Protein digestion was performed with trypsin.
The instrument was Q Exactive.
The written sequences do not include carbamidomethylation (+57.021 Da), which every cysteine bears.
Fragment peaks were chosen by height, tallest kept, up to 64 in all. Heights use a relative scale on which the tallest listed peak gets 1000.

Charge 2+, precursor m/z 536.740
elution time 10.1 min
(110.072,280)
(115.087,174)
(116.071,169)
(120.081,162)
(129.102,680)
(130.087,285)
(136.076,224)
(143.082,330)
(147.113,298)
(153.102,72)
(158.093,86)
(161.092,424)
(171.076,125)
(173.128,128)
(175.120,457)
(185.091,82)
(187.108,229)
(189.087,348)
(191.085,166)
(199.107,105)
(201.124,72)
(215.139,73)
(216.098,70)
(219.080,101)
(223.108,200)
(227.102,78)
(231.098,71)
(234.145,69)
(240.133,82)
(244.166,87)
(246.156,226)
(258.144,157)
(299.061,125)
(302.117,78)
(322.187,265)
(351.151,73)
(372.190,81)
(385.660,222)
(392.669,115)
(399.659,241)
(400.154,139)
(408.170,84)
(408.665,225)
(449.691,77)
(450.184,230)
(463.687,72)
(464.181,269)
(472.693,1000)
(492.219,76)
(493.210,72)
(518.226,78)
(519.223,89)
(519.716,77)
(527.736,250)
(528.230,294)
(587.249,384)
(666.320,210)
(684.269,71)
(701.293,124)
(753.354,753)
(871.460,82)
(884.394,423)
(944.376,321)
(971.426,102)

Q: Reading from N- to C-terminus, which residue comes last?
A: Arginine, R.

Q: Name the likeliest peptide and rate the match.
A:
#1 TSMSQSEFR (prob. 99%)

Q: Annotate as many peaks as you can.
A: y(1) 175.120; y(2) 322.187; y(5) 666.320; y(6) 753.354; y(7) 884.394; y(8) 971.426; b(2) 189.087; y(1)-NH3 158.093; b(2)-H2O 171.076; b(3)-H2O 302.117; a(2) 161.092; prec-H2O++ 527.736; prec-NH3++ 528.230; F immonium 120.081

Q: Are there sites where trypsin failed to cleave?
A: None.

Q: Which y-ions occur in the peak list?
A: y1, y2, y5, y6, y7 and y8.